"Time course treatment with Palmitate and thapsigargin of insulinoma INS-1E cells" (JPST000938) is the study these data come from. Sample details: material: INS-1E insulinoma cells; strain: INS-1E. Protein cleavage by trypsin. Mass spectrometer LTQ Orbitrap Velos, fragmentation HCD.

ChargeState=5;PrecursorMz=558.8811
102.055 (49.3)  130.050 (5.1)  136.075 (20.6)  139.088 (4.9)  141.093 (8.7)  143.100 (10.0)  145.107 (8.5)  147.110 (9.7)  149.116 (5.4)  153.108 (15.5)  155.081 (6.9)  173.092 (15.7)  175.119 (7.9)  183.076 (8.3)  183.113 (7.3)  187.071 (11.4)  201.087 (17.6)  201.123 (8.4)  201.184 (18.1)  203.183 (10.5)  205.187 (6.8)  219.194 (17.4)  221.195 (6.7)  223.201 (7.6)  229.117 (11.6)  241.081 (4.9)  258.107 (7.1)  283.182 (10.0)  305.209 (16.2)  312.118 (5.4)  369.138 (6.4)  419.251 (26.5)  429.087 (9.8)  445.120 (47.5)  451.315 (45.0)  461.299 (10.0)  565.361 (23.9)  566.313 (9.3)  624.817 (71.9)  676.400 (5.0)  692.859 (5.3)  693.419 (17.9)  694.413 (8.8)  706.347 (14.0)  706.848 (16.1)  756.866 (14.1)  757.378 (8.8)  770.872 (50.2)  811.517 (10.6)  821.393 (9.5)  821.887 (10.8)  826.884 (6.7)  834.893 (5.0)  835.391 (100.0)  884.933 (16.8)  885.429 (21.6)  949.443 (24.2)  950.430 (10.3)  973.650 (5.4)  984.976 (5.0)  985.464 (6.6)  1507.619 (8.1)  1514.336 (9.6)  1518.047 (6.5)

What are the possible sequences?
1) [iTRAQ8plex]-NFFTRYDYEEVEAEGANK[iTRAQ8plex], confident

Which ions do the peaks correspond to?
835.391 is b(10)++, 624.817 is b(7)++, 770.872 is b(9)++, 102.055 is imm. E, 451.315 is y(1)+, 419.251 is b(1)+, 949.443 is b(12)++, 565.361 is y(2)+, 885.429 is b(11)++ isotope, 136.075 is imm. Y, 693.419 is y(4)+, 201.087 is int. EA, 884.933 is b(11)++, 305.209 is cleaved tag, 706.848 is b(8)++ isotope, 173.092 is int. EA-CO, 706.347 is b(8)++, 229.117 is int. EV, 187.071 is int. EG, 283.182 is y(2)++, 566.313 is b(2)+, 694.413 is y(4)+ isotope, 201.123 is int. EV-CO, 183.076 is int. EA-H2O, 258.107 is int. AEG, 826.884 is b(10)-NH3++, 985.464 is b(13)++ isotope, 676.400 is y(4)-NH3+, 984.976 is b(13)++